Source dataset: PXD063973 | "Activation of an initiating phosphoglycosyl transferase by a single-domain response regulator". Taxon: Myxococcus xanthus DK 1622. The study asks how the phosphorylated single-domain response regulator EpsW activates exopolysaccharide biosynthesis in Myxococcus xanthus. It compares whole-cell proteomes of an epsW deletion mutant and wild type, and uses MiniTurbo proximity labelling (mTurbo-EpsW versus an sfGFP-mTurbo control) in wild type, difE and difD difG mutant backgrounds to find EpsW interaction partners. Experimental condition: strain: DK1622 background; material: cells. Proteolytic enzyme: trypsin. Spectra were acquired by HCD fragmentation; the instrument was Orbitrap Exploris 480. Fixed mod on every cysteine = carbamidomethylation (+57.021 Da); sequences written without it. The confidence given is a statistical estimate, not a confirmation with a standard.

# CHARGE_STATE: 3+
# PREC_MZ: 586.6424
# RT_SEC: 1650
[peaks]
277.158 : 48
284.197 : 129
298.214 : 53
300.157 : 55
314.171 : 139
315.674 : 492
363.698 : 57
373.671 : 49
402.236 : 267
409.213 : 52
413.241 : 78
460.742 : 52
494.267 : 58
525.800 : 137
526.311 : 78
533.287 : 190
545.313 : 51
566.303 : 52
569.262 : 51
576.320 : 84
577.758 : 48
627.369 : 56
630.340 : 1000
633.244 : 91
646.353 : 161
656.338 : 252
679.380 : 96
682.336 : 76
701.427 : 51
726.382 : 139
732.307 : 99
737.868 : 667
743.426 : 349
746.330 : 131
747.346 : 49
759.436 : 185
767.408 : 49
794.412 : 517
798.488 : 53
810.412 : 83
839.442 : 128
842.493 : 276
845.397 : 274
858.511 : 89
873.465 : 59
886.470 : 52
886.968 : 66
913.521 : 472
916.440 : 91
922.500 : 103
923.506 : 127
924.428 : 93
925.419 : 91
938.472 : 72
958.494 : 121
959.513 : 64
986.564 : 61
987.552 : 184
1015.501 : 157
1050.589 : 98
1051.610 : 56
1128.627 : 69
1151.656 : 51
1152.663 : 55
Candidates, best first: {"GLLYCTHAVLPGMVAR": 0.99}
Mods: only the fixed ones
Formula: C78H128N22O20S2
Calculated monoisotopic mass: 1756.9117 Da
Precursor mass error: -3.6 ppm
Bonds covered: 10 of 15
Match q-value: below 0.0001
Taxon: Myxococcus xanthus
Observed mass: 1756.905 Da
Stretches of unproven order: G1-L2, G12-R16
Fragment annotation:
284.197,b3
315.674,y6^2
413.241,y8-NH3^2
525.800,y10^2
533.287,y5
576.320,y11^2
630.340,y6
656.338,y12^2
737.868,y13^2
743.426,y7
794.412,y14^2
842.493,y8
845.397,b7
913.521,y9
916.440,b8
1015.501,b9
1050.589,y10
Further peaks fit a co-eluting peptide: LAEVLTEALGR, 2+, precursor 586.34. Ions: b3 314.171, b6 627.369, y6 646.353, y7 759.436, y8 858.511, y9 987.552